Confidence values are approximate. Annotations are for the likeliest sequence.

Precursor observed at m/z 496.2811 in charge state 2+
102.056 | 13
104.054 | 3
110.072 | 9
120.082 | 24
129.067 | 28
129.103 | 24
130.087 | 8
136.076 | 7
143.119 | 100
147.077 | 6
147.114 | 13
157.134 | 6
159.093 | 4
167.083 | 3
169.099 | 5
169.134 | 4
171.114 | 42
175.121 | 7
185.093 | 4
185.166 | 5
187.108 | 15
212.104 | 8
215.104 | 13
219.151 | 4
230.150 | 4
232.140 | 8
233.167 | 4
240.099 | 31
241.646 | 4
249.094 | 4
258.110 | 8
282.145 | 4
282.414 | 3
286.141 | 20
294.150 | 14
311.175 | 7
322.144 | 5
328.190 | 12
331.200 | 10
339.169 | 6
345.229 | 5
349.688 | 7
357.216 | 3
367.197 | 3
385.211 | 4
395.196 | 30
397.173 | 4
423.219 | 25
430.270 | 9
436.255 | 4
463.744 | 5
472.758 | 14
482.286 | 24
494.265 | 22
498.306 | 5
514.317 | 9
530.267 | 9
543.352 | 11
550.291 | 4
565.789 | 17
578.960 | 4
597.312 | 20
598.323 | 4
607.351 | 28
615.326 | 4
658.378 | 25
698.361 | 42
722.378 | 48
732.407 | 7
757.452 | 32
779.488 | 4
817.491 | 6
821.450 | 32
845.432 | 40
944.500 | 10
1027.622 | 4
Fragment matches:
147.114  y1 +K
294.150  y2 +M(+15.99)
395.196  y3 +T
494.265  y4 +V
607.351  y5 +L
722.378  y6 +D
821.450  y7 +V
171.114  b2 +GI
385.211  b4 +VD
129.103  y1-H2O
130.087  y1-NH3
230.150  y2-CH4SO
331.200  y3-CH4SO
430.270  y4-CH4SO
543.352  y5-CH4SO
658.378  y6-CH4SO
757.452  y7-CH4SO
367.197  b4-H2O
143.119  a2
357.216  a4
328.190  int. IVD
104.054  imm(M)
Matches: {"GIVDLVTM(+15.99)K": "99%"}
PTMs: oxidation on M8
Formula: C43H78N10O14S
Error: +5.7 ppm
Explained intensity: 47%
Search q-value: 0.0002
Protein: Elongation factor G (fusA, A0A8S0W1Y7)
Protein positions: 174-182
Order not shown by the fragments: G1-I2
Probable co-eluting peptide: EQVADVFTDHLGR (3+, m/z 496.25): y1 175.121, y2 232.140, b2 258.110, y3 345.229, y4 482.286, y5 597.312, y6 698.361, y7 845.432, y8 944.500

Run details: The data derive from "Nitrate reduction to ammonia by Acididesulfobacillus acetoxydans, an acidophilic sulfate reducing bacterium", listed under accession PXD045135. Derived from Acididesulfobacillus acetoxydans. The proteins had been digested by trypsin. Note that the data were acquired on Orbitrap Exploris 480 with HCD fragmentation.